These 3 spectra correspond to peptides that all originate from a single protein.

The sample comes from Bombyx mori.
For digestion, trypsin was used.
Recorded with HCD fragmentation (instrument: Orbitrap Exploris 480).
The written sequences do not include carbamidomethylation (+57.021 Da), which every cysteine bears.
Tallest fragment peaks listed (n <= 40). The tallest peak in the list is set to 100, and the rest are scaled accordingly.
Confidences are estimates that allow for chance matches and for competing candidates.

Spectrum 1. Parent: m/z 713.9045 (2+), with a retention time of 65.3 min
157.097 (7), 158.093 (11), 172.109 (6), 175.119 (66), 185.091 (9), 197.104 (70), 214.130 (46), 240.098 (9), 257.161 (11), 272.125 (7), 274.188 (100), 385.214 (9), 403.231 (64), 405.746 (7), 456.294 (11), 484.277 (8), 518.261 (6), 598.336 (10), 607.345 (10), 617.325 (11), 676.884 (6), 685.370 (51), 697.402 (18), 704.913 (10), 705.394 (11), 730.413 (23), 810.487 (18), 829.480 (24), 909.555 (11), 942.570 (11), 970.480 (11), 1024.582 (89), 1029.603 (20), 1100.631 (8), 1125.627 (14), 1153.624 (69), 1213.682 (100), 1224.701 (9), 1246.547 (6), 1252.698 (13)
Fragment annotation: 175.12 y1+ +R | 274.19 y2+ +V | 403.23 y3+ +E | 518.26 y4+ +D | 617.33 y5+ +V | 730.41 y6+ +I | 829.48 y7+ +V | 942.57 y8+ +L | 1029.60 y9+ +S | 1100.63 y10+ +A | 1213.68 y11+ +P[Oxidation] | 607.35 y11++ | 214.13 b2+ +GR | 598.34 b6+ | 697.40 b7+ +V | 810.49 b8+ +I | 405.75 b8++ | 909.56 b9+ +V | 1024.58 b10+ +D | 1153.62 b11+ +E | 1252.70 b12+ +V | 158.09 y1-NH3+ | 257.16 y2-NH3+ | 676.88 y12-NH3++ | 197.10 b2-NH3+ | 1125.63 a11+ | 1224.70 a12+ | 705.39 precursor-NH3++ | 157.10 int. P[Oxidation]A-CO | 185.09 int. P[Oxidation]A | 272.13 int. P[Oxidation]AS | 484.28 int. P[Oxidation]ASLV
Top candidate: GRP[Oxidation]ASLVIVDEVR
Estimated confidence: highly likely

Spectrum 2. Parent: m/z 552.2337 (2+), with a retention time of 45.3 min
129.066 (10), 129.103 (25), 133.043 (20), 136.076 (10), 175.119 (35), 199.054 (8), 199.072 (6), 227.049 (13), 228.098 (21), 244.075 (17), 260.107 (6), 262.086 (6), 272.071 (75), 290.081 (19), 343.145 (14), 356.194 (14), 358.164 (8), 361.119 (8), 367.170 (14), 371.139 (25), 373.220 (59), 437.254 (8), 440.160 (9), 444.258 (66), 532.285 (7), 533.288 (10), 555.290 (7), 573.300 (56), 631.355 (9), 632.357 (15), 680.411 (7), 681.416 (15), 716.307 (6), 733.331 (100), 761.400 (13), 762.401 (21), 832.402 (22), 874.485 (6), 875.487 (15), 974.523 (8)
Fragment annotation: 175.12 y1+ +R | 373.22 y3+ +PT | 444.26 y4+ +A | 573.30 y5+ +E | 733.33 y6+ +C | 367.17 y6++ | 832.40 y7+ +V | 272.07 b2+ +CQ[Ammonia-loss] | 371.14 b3+ +V | 356.19 y3-NH3+ | 555.29 y5-H2O+ | 716.31 y6-NH3+ | 358.16 y6-H2O++ | 133.04 a1+ | 244.08 a2+ | 343.15 a3+ | 260.11 int. VC | 262.09 int. CE-CO | 290.08 int. CE | 361.12 int. CEA
Top candidate: CQ[Ammonia-loss]VCEAPTR
Estimated confidence: highly likely

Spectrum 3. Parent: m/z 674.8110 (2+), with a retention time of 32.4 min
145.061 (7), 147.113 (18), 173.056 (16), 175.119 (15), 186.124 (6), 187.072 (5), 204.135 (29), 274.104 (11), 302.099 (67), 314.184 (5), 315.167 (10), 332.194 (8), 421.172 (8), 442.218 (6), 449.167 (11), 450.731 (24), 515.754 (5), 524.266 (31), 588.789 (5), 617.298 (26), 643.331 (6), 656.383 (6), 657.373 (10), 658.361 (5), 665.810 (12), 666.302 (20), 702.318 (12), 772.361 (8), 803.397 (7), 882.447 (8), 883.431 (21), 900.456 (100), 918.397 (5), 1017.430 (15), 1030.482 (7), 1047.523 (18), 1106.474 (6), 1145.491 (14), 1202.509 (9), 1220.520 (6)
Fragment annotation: 147.11 y1+ +K | 204.14 y2+ +G | 332.19 y3+ +Q | 803.40 y7+ | 900.46 y8+ +P | 450.73 y8++ | 1047.52 y9+ +F | 524.27 y9++ | 588.79 y10++ +E | 617.30 y11++ +G | 173.06 b2+ +N[Deamidated]G | 302.10 b3+ +E | 449.17 b4+ +F | 1017.43 b9+ | 1145.49 b10+ +Q | 1202.51 b11+ +G | 186.12 y2-H2O+ | 314.18 y3-H2O+ | 315.17 y3-NH3+ | 882.45 y8-H2O+ | 883.43 y8-NH3+ | 442.22 y8-NH3++ | 515.75 y9-NH3++ | 145.06 a2+ | 274.10 a3+ | 421.17 a4+ | 665.81 precursor-H2O++ | 666.30 precursor-NH3++ | 187.07 int. GE
Top candidate: N[Deamidated]GEFPERGEQGK
Estimated confidence: almost certain

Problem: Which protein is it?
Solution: Collagen IV NC1 domain-containing protein (A0A8R2LTC3).